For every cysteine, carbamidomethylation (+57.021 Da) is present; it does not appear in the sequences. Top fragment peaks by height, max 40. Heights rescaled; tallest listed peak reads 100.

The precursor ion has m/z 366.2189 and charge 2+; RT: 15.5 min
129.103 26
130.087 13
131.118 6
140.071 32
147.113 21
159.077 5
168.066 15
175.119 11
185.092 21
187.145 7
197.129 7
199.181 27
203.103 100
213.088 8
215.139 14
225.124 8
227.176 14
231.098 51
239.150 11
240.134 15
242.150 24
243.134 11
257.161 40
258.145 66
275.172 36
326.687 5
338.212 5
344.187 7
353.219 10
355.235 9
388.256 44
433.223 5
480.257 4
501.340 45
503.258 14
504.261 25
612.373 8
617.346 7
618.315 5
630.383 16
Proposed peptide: ETILAGK
Confidence: medium
Precursor neutral mass: 730.423 Da
Assignments:
- y1-H2O, 129.103
- y1-NH3, 130.087
- y1, 147.113
- internal TI-CO, 187.145
- internal TI-H2O, 197.129
- internal IL-CO, 199.181
- a2, 203.103
- b2-H2O, 213.088
- internal TI, 215.139
- internal IL, 227.176
- b2, 231.098
- internal LAG, 242.150
- y3-H2O, 257.161
- y3-NH3, 258.145
- y3, 275.172
- internal ILAG, 355.235
- y4, 388.256
- y5, 501.340

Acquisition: The biological source of the sample is Moorella thermoacetica ATCC 39073. Experimental condition: strain: ATCC 39073. For digestion, trypsin was used. How were the spectra acquired? On Orbitrap Fusion Lumos, using HCD.